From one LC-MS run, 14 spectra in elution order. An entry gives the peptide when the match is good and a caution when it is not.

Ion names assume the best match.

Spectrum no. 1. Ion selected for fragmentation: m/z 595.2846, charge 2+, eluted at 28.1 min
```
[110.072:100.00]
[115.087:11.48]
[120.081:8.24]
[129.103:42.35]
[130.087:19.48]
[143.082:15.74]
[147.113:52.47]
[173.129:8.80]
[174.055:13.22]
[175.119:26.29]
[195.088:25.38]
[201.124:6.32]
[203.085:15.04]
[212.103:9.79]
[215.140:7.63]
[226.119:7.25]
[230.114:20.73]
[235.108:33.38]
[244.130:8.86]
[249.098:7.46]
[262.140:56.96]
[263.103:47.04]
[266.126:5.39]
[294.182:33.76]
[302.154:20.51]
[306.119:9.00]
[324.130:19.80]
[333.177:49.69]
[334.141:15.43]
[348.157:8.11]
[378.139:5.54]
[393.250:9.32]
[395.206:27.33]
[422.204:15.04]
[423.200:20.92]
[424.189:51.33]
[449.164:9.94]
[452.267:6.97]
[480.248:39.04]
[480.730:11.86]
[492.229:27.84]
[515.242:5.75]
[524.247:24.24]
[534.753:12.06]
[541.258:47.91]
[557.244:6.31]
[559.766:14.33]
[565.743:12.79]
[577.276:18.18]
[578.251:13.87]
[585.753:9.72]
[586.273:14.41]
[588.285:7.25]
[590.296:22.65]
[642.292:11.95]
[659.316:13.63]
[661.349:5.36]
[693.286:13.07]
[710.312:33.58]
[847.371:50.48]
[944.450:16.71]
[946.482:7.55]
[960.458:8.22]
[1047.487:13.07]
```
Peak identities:
immonium H: 110.072
a2: 115.087
b2: 143.082
y1: 175.119
b3-H2O: 212.103
b3: 230.114
y6(2+): 424.189
y7(2+): 480.730
y8-H2O(2+): 515.242
y8(2+): 524.247
y9(2+): 559.766
precursor-H2O(2+): 586.273
y5-NH3: 693.286
y5: 710.312
y6: 847.371
y7: 960.458
y8: 1047.487
Top candidate: AASLHW[+31.9898]TSER
Certainty: fairly confident, 85%
Runners-up: something else [doubtful, 15%]
Modified residues: dioxidation on W6
Bonds covered: 6 of 9
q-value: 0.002
Source protein: Succinate dehydrogenase [ubiquinone] cytochrome b small subunit, mitochondrial (SDHD, O14521)
Position in protein: 61-70

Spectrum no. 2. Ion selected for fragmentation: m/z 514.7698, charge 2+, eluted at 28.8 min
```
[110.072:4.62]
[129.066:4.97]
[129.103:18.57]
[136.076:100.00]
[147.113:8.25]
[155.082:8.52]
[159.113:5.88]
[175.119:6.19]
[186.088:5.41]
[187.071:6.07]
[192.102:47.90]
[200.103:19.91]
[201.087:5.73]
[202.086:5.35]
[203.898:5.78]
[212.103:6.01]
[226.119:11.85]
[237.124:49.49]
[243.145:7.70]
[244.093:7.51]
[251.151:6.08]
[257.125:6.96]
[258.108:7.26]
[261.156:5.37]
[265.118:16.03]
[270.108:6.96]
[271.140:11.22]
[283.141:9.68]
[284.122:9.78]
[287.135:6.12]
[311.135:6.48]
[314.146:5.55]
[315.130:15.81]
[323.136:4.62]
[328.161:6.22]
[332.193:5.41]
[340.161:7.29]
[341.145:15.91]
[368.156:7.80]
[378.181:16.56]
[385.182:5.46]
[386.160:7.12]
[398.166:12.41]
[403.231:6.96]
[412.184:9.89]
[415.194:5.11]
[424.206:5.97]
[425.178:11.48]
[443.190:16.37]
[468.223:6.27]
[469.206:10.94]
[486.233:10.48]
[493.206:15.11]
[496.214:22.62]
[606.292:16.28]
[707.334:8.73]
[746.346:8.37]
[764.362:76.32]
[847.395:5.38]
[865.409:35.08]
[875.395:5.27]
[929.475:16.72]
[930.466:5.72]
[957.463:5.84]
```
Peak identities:
y1-H2O: 129.103
y1: 147.113
a2: 159.113
y2-H2O: 243.145
y2: 261.156
b3-H2O: 284.122
y3: 332.193
y4: 403.231
b9-NH3: 865.409
y9: 929.475
Top candidate: VSDLT[-18.0106]QAANK
Certainty: doubtful, 15%
Runners-up: VSD[-18.0106]LTQAANK [doubtful, 15%]; VS[-18.0106]DLTQAANK [doubtful, 5%]; something else [leaning, 65%]
The peaks do not settle the modification site.

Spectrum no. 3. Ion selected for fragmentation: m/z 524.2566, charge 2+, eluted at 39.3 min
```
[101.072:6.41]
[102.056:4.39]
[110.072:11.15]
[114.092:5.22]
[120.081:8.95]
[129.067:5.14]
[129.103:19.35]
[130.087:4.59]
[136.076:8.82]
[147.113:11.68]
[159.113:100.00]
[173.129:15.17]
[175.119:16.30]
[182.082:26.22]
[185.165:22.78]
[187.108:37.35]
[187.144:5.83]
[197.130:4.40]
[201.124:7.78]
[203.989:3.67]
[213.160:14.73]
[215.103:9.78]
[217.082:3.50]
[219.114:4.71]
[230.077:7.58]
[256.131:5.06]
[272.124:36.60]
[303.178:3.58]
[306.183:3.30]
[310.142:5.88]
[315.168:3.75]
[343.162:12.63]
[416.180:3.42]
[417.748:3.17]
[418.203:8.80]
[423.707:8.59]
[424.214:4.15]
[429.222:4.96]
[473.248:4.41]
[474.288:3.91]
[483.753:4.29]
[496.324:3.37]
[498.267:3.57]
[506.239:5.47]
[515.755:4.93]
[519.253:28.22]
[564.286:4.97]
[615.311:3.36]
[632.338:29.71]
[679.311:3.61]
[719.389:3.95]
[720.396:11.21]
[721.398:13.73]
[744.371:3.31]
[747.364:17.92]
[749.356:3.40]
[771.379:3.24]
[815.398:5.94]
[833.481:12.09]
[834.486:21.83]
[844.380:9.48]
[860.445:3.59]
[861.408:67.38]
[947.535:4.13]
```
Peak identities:
immonium Q: 101.072
a2: 159.113
y1: 175.119
b2: 187.108
internal TS[+27.9949]: 217.082
internal ND: 230.077
y2: 303.178
internal NDL: 343.162
b4: 416.180
y3: 418.203
y4: 519.253
y5-NH3: 615.311
y5: 632.338
y6: 747.364
y7-NH3: 844.380
y7: 861.408
Top candidate: SVNDLTS[+27.9949]QR
Certainty: fairly confident, 90%
Modified residues: formylation on S7
Bonds covered: 7 of 8
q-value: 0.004
Source protein: Myosin-7 (MYH7, P12883)
Position in protein: 1269-1277

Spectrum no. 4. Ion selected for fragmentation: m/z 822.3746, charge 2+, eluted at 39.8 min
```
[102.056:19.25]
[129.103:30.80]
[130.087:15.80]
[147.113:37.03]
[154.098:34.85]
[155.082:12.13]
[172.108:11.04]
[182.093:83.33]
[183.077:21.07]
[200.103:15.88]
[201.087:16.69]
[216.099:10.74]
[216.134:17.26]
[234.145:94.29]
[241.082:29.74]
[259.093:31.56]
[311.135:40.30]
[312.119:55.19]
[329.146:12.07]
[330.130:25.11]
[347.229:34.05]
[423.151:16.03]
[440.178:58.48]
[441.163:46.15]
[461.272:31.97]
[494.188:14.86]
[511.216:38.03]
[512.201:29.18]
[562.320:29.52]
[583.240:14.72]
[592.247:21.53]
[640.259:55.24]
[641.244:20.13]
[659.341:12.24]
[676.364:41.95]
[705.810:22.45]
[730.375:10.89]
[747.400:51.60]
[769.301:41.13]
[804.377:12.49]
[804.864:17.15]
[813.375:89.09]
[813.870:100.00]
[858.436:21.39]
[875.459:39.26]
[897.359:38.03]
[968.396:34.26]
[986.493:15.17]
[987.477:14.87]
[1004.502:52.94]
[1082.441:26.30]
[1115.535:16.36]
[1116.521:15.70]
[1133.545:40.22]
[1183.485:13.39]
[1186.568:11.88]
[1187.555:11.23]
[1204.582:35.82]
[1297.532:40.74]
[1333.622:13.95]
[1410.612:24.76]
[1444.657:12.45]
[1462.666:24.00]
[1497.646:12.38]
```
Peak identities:
immonium E: 102.056
y1-H2O: 129.103
y1-NH3: 130.087
y1: 147.113
a2: 172.108
b2-H2O: 182.093
b2-NH3: 183.077
b2: 200.103
internal AE: 201.087
internal NT: 216.099
y2-H2O: 216.134
y2: 234.145
internal EE[-18.0106]: 241.082
internal EE: 259.093
b3-H2O: 311.135
b3-NH3: 312.119
b3: 329.146
internal AEE: 330.130
y3: 347.229
b4-NH3: 423.151
b4: 440.178
internal EE[-18.0106]AE: 441.163
y4: 461.272
b5-NH3: 494.188
b5: 511.216
y5: 562.320
b6: 640.259
y6-NH3: 659.341
y6: 676.364
y7-NH3: 730.375
y7: 747.400
b7: 769.301
precursor-H2O(2+): 813.375
precursor-NH3(2+): 813.870
y8-NH3: 858.436
y8: 875.459
b8: 897.359
b9: 968.396
y9-H2O: 986.493
y9-NH3: 987.477
y9: 1004.502
b10: 1082.441
y10-H2O: 1115.535
y10-NH3: 1116.521
y10: 1133.545
b11: 1183.485
y11-H2O: 1186.568
y11-NH3: 1187.555
y11: 1204.582
b12: 1297.532
b13: 1410.612
y13: 1444.657
b14: 1497.646
Top candidate: QAEE[-18.0106]AEEQANTNLSK
Certainty: leaning, 80%
Runners-up: QAE[-18.0106]EAEEQANTNLSK [doubtful, 10%]
The peaks do not settle the modification site.

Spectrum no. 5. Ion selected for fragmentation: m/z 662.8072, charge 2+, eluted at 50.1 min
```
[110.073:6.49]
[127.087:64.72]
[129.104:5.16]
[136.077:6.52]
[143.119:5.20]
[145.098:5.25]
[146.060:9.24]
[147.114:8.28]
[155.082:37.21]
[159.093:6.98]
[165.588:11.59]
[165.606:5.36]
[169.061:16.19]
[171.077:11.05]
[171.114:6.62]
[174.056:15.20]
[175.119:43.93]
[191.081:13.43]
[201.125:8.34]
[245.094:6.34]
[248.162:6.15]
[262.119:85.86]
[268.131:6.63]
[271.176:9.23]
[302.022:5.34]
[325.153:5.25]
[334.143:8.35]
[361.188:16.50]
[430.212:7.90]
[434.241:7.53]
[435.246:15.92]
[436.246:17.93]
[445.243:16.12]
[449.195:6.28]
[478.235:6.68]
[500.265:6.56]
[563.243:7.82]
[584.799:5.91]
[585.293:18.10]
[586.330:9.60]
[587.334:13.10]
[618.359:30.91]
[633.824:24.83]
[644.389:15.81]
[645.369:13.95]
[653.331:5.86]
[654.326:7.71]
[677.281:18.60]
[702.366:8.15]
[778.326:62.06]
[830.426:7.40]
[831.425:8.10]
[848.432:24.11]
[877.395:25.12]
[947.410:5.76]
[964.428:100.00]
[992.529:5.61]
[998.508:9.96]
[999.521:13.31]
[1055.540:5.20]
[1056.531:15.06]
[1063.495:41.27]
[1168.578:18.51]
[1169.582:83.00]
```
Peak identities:
immonium W: 159.093
y1: 175.119
b2: 262.119
b3: 361.188
b4-H2O: 430.212
y3: 449.195
y4: 563.243
y5: 677.281
y6: 778.326
y7: 877.395
y8-NH3: 947.410
y8: 964.428
y9: 1063.495
Top candidate: AW[+3.9949]VSVTNNC[+57.0215]NR
Certainty: fairly confident, 85%
Runners-up: something else [doubtful, 15%]
Modified residues: oxidation to kynurenine on W2 and carbamidomethylation on C9
Bonds covered: 8 of 10
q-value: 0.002
Source protein: Titin (TTN, Q8WZ42)
Position in protein: 27250-27260

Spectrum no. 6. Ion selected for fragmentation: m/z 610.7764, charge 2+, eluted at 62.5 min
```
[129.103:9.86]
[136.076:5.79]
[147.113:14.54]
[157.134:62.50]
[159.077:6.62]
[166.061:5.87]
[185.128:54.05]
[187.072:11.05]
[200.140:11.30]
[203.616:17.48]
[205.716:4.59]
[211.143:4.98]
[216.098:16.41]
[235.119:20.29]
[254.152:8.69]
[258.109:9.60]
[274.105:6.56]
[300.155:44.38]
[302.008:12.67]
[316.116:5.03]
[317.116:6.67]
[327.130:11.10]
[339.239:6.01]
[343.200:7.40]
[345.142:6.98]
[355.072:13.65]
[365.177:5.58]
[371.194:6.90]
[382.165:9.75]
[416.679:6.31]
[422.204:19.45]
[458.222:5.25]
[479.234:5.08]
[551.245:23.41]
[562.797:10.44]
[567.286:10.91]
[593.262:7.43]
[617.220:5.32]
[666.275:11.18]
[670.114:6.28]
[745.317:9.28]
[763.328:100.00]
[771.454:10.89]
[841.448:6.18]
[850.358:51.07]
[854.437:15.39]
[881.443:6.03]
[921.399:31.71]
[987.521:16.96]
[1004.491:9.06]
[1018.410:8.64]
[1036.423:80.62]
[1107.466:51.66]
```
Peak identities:
y1-H2O: 129.103
y1: 147.113
a2: 157.134
internal AS: 159.077
b2: 185.128
internal AD: 187.072
internal ADA: 258.109
internal DAS: 274.105
b3: 300.155
a4: 343.200
internal ADAS: 345.142
y2: 365.177
b4: 371.194
y6(2+): 382.165
y7-H2O(2+): 416.679
y3: 422.204
b5: 458.222
y4: 551.245
internal PDEGW[+31.9898]: 617.220
y5: 666.275
y6-H2O: 745.317
y6: 763.328
y7: 850.358
y8: 921.399
y9-H2O: 1018.410
y9: 1036.423
y10: 1107.466
Top candidate: IADASPDEGW[+31.9898]K
Certainty: fairly confident, 90%
Modified residues: dioxidation on W10
Bonds covered: 10 of 10
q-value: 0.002
Source protein: Titin (TTN, Q8WZ42)
Position in protein: 19466-19476

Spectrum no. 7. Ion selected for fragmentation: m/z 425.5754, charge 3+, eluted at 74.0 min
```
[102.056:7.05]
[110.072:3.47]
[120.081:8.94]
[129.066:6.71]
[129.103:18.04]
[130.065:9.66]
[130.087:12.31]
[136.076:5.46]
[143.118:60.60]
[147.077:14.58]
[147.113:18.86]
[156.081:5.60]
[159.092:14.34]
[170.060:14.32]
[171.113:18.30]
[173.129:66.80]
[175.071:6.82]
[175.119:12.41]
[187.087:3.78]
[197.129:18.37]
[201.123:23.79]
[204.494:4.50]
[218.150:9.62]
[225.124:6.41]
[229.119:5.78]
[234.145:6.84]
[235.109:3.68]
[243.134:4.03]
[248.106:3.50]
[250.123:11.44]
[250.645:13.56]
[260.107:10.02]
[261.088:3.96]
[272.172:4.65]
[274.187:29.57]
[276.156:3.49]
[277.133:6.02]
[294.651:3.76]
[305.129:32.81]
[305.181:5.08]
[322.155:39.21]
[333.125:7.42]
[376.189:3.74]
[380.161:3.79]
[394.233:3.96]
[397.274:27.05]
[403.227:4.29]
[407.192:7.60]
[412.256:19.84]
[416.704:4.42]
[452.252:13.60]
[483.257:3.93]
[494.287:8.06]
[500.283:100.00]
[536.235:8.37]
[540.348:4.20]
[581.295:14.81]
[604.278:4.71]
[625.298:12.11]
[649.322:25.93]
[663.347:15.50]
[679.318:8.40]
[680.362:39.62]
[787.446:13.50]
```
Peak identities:
y1-H2O: 129.103
y1-NH3: 130.087
a2: 147.077
y1: 147.113
immonium W: 159.092
b2: 175.071
y2-NH3: 201.123
y2: 218.150
y7(2+): 394.233
y4: 412.256
y9(2+): 494.287
y5: 540.348
y7: 787.446
Top candidate: SSISLGW[+3.9949]KPPAK
Certainty: fairly confident, 90%
Modified residues: oxidation to kynurenine on W7
Bonds covered: 7 of 11
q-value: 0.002
Source protein: Titin (TTN, Q8WZ42)
Position in protein: 16646-16657

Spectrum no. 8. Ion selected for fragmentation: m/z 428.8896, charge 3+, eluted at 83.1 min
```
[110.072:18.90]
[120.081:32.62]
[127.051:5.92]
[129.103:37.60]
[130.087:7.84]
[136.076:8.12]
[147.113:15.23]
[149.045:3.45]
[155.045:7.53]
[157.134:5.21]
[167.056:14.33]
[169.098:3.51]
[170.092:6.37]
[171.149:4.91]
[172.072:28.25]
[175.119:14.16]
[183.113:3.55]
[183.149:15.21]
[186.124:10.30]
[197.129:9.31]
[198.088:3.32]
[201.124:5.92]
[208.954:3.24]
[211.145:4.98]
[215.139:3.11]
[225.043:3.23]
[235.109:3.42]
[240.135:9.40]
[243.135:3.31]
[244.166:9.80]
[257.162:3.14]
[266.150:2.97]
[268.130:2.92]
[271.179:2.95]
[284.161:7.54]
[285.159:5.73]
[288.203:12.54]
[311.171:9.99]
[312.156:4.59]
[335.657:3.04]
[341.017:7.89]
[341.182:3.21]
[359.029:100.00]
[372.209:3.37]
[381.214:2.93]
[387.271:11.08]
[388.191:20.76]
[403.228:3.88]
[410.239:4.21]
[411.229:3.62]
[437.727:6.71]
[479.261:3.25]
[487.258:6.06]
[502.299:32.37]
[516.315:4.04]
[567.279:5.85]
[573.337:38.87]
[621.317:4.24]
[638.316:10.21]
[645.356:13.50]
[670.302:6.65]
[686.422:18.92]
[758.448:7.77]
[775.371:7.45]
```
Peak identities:
immonium H: 110.072
immonium F: 120.081
y1-H2O: 129.103
y1-NH3: 130.087
y1: 147.113
a3: 284.161
b3: 312.156
y3: 381.214
y7(2+): 388.191
b4: 411.229
y8(2+): 437.727
y9(2+): 487.258
y5: 567.279
y6: 638.316
y7: 775.371
Top candidate: D[-18.0106]TIVVHAGESFK
Certainty: tentative, 45%
Runners-up: DT[-18.0106]IVVHAGESFK [tentative, 40%]
The peaks do not settle the modification site.
Source protein: Titin (TTN, Q8WZ42)
Position in protein: 23478-23489

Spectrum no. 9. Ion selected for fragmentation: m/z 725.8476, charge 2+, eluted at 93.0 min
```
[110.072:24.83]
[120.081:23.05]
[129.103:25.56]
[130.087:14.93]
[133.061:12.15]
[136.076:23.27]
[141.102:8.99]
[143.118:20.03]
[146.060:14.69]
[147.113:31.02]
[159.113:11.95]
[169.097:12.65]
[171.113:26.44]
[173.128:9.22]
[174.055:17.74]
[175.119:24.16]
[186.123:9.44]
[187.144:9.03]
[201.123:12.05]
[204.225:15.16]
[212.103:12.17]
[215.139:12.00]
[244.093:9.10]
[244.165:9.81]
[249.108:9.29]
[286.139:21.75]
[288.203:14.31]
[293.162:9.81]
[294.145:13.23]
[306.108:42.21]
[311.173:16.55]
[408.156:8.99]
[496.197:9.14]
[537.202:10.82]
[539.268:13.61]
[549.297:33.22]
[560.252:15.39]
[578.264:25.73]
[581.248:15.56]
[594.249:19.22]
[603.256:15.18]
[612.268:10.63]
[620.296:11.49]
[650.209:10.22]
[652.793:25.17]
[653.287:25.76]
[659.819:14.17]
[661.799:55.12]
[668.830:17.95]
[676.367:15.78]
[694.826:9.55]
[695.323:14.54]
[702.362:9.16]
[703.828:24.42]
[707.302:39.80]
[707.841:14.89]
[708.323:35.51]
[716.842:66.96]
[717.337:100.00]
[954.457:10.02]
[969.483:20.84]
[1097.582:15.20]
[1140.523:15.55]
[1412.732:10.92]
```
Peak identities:
y1-H2O: 129.103
y1-NH3: 130.087
y1: 147.113
b2: 212.103
internal VGE: 286.139
b3-H2O: 293.162
b3-NH3: 294.145
b3: 311.173
y11(2+): 620.296
b6: 650.209
y12-H2O(2+): 659.819
y12(2+): 668.830
precursor-H2O(2+): 716.842
precursor-NH3(2+): 717.337
y8: 954.457
y10: 1140.523
Top candidate: NPVGEDQVNLTVK and a calcium ion in place of two protons (+37.947 Da), position not fixed by the fragments
Certainty: fairly confident, 90%
Source protein: Myosin-binding protein C, cardiac-type (MYBPC3, Q14896)
Position in protein: 755-767

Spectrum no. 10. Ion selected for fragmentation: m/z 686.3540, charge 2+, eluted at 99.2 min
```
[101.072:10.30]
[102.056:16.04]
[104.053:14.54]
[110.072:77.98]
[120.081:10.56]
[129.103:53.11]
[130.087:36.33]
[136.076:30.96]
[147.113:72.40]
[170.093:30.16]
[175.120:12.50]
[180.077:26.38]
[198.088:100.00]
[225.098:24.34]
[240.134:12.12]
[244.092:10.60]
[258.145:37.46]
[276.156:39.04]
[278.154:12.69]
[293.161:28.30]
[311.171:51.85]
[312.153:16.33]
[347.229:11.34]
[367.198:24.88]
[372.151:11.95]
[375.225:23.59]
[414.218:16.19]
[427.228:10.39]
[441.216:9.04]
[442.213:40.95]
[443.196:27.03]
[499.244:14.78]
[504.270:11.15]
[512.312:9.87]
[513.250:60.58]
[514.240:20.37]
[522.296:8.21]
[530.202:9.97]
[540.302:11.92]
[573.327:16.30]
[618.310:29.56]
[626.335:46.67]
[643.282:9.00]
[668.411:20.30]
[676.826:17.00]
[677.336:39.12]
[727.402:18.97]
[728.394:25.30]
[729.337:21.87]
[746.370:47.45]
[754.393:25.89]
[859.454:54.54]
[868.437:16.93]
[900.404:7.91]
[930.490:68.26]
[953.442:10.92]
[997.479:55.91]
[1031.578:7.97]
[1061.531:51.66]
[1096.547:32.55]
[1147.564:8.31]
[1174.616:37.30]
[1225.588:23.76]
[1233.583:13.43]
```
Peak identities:
a1: 101.072
immonium E: 102.056
immonium M: 104.053
y1-H2O: 129.103
y1-NH3: 130.087
y1: 147.113
a2: 170.093
b2-H2O: 180.077
b2: 198.088
internal NE: 244.092
y2-H2O: 258.145
y2: 276.156
b3-H2O: 293.161
b3: 311.171
internal QNE: 372.151
y3: 375.225
a4: 414.218
internal AIQN: 427.228
b4: 442.213
y4: 504.270
b5: 513.250
y5: 618.310
b6: 626.335
y6-NH3: 729.337
y6: 746.370
b7: 754.393
y7: 859.454
b8: 868.437
y8: 930.490
b9: 997.479
y9: 1061.531
b10: 1096.547
y10: 1174.616
b11: 1225.588
Top candidate: QS[-18.0106]IMAIQNEVEK
Certainty: fairly confident, 85%
Runners-up: something else [doubtful, 15%]
Modified residues: dehydration on S2
Bonds covered: 10 of 11
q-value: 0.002
Source protein: Alpha-actinin-2 (ACTN2, P35609)
Position in protein: 573-584

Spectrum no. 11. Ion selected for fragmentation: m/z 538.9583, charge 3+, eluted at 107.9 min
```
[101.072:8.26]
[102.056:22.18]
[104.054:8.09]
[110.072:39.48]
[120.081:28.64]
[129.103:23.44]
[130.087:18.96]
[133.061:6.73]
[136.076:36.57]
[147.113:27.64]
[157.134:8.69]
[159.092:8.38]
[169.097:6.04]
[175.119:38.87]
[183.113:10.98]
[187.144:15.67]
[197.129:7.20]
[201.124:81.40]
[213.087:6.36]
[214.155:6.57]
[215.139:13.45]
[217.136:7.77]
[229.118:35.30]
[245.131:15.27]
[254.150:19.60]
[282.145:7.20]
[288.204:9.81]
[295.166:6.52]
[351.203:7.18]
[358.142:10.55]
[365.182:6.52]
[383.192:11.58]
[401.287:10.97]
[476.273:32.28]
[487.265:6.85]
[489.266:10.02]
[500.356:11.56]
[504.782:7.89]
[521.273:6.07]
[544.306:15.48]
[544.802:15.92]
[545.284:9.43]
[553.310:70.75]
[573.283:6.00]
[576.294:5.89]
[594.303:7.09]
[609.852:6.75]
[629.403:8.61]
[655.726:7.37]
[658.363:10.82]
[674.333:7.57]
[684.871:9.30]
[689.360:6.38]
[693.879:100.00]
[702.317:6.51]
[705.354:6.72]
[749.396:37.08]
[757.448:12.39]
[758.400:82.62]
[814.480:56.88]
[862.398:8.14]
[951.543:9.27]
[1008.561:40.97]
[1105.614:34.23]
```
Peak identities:
immonium Q: 101.072
immonium E: 102.056
immonium H: 110.072
y1: 175.119
a2: 201.124
b2: 229.118
b3-H2O: 282.145
y2: 288.204
internal D[-18.0106]IPG: 365.182
y3: 401.287
y8(2+): 476.273
y4: 500.356
y9(2+): 504.782
y10-H2O(2+): 544.306
y10-NH3(2+): 544.802
y10(2+): 553.310
y11(2+): 609.852
y5: 629.403
y12(2+): 658.363
y13-H2O(2+): 684.871
y13(2+): 693.879
y14-H2O(2+): 749.396
y14(2+): 758.400
y7: 814.480
y8: 951.543
y9: 1008.561
y10: 1105.614
Top candidate: VEAD[-18.0106]IPGHGQEVLIR
Certainty: fairly confident, 90%
Modified residues: dehydration on D4
Bonds covered: 13 of 14
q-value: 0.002
Source protein: Myoglobin (MB, P02144)
Position in protein: 18-32

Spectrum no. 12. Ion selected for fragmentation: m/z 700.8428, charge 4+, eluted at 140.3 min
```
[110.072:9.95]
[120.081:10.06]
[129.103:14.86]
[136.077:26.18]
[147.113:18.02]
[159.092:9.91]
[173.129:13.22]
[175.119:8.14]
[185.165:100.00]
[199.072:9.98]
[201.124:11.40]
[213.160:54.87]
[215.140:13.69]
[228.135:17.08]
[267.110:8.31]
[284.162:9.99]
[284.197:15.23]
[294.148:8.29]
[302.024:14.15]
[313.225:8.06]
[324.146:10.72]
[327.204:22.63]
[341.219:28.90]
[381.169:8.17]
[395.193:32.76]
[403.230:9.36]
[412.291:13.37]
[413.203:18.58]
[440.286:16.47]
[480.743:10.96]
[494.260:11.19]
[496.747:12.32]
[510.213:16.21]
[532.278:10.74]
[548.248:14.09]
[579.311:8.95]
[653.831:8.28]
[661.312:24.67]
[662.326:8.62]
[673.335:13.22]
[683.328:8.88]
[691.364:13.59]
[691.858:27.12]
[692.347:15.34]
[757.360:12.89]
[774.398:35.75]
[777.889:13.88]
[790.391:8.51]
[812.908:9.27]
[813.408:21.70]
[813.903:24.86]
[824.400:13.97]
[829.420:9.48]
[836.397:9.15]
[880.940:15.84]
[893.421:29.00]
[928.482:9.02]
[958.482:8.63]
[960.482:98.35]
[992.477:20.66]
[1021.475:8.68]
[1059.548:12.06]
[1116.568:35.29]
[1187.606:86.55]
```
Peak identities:
immonium H: 110.072
y1-H2O: 129.103
immonium Y: 136.077
y1: 147.113
immonium W: 159.092
b2-H2O: 199.072
y2: 294.148
b4-H2O: 413.203
y8(2+): 496.747
y12(2+): 653.831
y5: 673.335
y21(3+): 757.360
y22(3+): 790.391
y7-CH4SO: 829.420
y6: 836.397
y17(2+): 880.940
y7: 893.421
y8: 992.477
b9-H2O: 1021.475
Top candidate: ESITVGWHEPVSNGGSAVVGYHLEM[+15.9949]K with an M+1 precursor
Certainty: fairly confident, 90%
Modified residues: oxidation on M25
Bonds covered: 10 of 25
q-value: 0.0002
Source protein: Titin (TTN, Q8WZ42)
Position in protein: 27611-27636

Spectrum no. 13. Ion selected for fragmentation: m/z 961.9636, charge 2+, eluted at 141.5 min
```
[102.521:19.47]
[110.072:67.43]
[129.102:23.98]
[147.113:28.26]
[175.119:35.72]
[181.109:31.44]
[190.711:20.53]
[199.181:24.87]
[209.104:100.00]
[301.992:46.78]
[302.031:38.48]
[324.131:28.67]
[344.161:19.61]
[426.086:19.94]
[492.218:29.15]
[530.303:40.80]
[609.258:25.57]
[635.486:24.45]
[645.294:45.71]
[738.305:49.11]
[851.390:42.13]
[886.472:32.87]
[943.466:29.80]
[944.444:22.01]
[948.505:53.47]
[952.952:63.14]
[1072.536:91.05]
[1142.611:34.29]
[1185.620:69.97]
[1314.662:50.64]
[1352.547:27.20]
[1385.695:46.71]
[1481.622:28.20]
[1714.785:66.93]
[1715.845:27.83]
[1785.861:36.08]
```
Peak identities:
immonium H: 110.072
y1: 175.119
a2: 181.109
b2: 209.104
b3: 324.131
y4: 530.303
b6: 609.258
b7: 738.305
b8: 851.390
y7: 886.472
precursor-H2O(2+): 952.952
y9: 1072.536
y10: 1185.620
y11: 1314.662
y12: 1385.695
y16: 1785.861
Top candidate: HADS[+27.9949]VAELGEQIDNLQR
Certainty: fairly confident, 85%
Runners-up: something else [doubtful, 15%]
Modified residues: formylation on S4
Bonds covered: 10 of 16
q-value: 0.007

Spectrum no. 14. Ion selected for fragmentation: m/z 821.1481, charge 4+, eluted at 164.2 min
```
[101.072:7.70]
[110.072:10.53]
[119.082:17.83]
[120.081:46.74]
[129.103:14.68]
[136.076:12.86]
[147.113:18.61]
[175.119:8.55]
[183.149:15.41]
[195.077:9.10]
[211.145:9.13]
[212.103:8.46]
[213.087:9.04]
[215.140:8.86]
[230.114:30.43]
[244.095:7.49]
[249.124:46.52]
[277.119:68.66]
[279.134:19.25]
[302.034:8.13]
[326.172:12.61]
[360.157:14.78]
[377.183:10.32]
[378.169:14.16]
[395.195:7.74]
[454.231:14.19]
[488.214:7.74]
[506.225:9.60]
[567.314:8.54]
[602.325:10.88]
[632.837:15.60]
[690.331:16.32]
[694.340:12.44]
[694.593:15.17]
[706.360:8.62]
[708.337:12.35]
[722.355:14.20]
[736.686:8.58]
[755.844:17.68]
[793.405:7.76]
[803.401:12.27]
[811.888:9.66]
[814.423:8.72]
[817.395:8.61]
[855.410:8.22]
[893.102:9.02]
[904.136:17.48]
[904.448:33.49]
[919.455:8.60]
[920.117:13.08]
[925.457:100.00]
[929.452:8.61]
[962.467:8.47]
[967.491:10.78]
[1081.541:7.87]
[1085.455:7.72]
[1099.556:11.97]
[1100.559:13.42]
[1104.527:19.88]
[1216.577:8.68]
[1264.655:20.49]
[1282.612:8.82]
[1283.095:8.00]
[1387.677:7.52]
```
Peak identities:
immonium Q: 101.072
immonium H: 110.072
immonium F: 120.081
y1-H2O: 129.103
y1: 147.113
internal PL-CO: 183.149
internal PL: 211.145
internal TQ-H2O: 212.103
internal TQ: 230.114
internal DQ: 244.095
a2: 249.124
b2: 277.119
internal PLD: 326.172
b3-H2O: 360.157
b3: 378.169
internal QPLD: 454.231
b4-H2O: 488.214
b4: 506.225
internal PLDQI: 567.314
y6: 602.325
y12(2+): 632.837
y13(2+): 706.360
y20(3+): 736.686
y23(3+): 855.410
y24(3+): 893.102
y25(3+): 925.457
y9: 967.491
y20(2+): 1104.527
y22-NH3(2+): 1216.577
y12: 1264.655
y23(2+): 1282.612
b22(2+): 1283.095
y25(2+): 1387.677
Top candidate: FETQPLDQISEESHNIM[+15.9949]PSIDHIQGGNVK with an M+2 precursor
Certainty: fairly confident, 90%
Modified residues: oxidation on M17
Bonds covered: 12 of 28
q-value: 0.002
Source protein: Xin actin-binding repeat-containing protein 2 (XIRP2, A4UGR9)
Position in protein: 1216-1244

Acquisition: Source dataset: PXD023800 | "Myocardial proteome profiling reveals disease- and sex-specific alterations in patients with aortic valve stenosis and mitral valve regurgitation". The sample was prepared from Homo sapiens. Left ventricular myocardial biopsies from patients with aortic valve stenosis, mitral valve regurgitation and healthy donor hearts were profiled by label-free proteomics to find disease- and sex-specific protein changes. Individual samples were measured on an Orbitrap Fusion, and a pooled reference peptide mix from all groups was measured on a Q Exactive HF-X. Conditions of this sample: run type: pooled QC; method: Q Exactive HF-X, label-free data-dependent acquisition, unfractionated. enzyme=trypsin. Fragmentation was done with HCD.